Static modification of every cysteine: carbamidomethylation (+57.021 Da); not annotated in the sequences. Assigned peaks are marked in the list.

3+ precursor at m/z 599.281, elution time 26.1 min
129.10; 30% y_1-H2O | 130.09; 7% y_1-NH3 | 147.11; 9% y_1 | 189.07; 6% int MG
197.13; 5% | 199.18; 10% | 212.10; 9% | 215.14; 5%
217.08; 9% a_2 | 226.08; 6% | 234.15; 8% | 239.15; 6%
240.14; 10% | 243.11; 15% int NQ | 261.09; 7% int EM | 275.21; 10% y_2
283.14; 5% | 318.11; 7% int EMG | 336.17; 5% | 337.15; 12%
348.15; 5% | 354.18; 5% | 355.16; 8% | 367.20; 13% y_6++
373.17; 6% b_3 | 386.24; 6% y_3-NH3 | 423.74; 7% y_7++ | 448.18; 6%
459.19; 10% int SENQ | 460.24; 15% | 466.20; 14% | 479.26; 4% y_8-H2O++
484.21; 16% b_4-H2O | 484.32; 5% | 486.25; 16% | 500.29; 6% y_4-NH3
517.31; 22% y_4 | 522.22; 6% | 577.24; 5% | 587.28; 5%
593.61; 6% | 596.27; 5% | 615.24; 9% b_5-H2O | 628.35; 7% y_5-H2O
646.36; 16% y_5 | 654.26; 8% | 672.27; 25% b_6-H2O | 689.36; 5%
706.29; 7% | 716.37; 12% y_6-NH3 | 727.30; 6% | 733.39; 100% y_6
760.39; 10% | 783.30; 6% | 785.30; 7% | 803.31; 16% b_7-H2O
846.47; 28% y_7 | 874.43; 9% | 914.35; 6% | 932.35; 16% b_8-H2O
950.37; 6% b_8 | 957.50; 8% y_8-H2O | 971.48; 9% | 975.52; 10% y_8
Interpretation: EDKEMGMEISENQKK
Chance of being right: 0.99
Chemical formula: C72H122N20O29S2; Bonds covered: 8 of 14; Source protein: Spermatogenesis-associated protein 13 (SPATA13, Q96N96); Species: Homo sapiens; Precursor neutral mass: 1794.821 Da

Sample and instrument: Sample origin: Homo sapiens. These are HCD spectra.